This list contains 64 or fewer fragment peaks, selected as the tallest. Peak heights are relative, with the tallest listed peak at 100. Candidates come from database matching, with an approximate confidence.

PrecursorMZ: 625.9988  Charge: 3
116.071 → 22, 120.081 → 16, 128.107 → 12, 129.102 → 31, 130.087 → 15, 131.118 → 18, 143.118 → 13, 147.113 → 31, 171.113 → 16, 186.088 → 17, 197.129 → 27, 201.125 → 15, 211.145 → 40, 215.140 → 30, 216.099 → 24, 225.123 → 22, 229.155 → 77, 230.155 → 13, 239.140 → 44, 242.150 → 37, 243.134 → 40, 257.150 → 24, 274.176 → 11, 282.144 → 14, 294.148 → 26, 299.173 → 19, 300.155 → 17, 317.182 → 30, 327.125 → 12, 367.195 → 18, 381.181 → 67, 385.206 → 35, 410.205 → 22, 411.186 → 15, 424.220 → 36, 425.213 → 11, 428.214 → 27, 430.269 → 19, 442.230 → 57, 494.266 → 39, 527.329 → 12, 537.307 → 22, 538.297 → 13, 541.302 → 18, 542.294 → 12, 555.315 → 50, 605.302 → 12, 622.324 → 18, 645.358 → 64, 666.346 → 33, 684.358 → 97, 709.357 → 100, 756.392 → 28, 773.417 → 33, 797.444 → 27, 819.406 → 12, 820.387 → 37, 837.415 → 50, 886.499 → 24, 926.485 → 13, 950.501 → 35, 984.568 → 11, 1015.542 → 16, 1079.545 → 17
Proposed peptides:
1. [+42.0106]-TLQGLEIELQSQLSM[+15.9949]K, weak, 40%
2. [+42.0106]-TIQGLEIELQSQLSM[+15.9949]K, weak, 40%
Ions assigned, taking the likeliest candidate: 116.071 = a1; 129.102 = y1-H2O; 130.087 = y1-NH3; 143.118 = internal GL-CO; 147.113 = y1; 171.113 = internal GL; 186.088 = internal QG; 201.125 = internal LS; 215.140 = internal LE-CO; 216.099 = internal QS; 225.123 = internal LE-H2O; 229.155 = a2; 239.140 = b2-H2O; 242.150 = internal LQ; 243.134 = internal LE; 257.150 = b2; 282.144 = internal GLE-H2O; 294.148 = y2; 299.173 = internal LQG; 300.155 = internal GLE; 317.182 = y3-CH4SO; 367.195 = b3-H2O; 381.181 = y3; 385.206 = b3; 410.205 = y7-H2O 2+; 424.220 = b4-H2O; 428.214 = internal QGLE; 430.269 = y4-CH4SO; 442.230 = b4; 494.266 = y4; 537.307 = b5-H2O; 555.315 = b5; 605.302 = y5-NH3; 622.324 = y5; 645.358 = y6-CH4SO; 666.346 = b6-H2O; 684.358 = b6; 709.357 = y6; 773.417 = y7-CH4SO; 797.444 = b7; 819.406 = y7-H2O; 820.387 = y7-NH3; 837.415 = y7; 886.499 = y8-CH4SO; 926.485 = b8; 950.501 = y8; 1015.542 = y9-CH4SO; 1079.545 = y9

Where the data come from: Source organism: Homo sapiens. The study asks how the expression level of the dominant keratin 14 R125P mutation, which causes epidermolysis bullosa simplex, reshapes the adhesome and matrisome. Integrin adhesion complexes were isolated from isogenic human keratinocyte lines expressing defined ratios of wild-type and mutant K14 and quantified by label-free spectral-count proteomics. Sample details: material: integrin adhesion complexes from keratinocytes; time: 72 h culture; extract: DTBP-crosslinked integrin adhesion complex isolation, in-gel trypsin digestion. The digesting enzyme was trypsin. The instrument in this experiment was Q Exactive HF.